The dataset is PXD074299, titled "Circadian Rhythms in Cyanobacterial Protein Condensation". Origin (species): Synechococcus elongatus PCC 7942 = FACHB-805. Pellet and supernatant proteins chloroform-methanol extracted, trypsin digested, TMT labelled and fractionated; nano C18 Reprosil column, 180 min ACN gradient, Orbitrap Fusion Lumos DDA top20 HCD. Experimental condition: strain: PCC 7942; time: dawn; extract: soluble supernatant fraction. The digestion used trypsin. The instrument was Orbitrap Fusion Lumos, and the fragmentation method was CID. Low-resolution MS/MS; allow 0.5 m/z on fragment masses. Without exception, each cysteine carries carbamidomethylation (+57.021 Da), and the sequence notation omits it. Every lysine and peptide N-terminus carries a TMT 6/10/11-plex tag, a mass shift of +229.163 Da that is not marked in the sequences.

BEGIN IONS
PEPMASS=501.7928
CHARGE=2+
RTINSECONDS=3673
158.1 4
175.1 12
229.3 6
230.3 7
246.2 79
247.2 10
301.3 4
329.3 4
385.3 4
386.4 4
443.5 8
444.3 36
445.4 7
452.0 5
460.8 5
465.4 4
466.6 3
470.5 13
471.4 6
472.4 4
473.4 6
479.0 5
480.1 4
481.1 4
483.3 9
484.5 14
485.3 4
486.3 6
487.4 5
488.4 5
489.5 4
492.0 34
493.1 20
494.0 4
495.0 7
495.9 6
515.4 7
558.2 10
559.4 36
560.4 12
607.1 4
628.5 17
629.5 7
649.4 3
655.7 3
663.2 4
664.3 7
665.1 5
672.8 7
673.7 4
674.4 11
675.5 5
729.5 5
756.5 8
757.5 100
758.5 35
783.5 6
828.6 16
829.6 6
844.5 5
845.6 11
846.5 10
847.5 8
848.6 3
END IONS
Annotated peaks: 175.1 is y1, 229.3 is y2-NH3, 246.2 is y2, 301.3 is a1, 329.3 is b1, 444.3 is b2, 445.4 is b2 iso1, 488.4 is y4, 515.4 is b3, 559.4 is y5, 560.4 is y5 iso1, 628.5 is b4, 629.5 is b4 iso1, 674.4 is y6, 675.5 is y6 iso1, 729.5 is a5, 757.5 is b5, 758.5 is b5 iso1, 828.6 is b6, 829.6 is b6 iso1
Best match: VDALEAR, probability 0.99
Precursor mass error: +0.2 ppm
Share of listed intensity explained: 57%
Cleavages seen: 6 of 6
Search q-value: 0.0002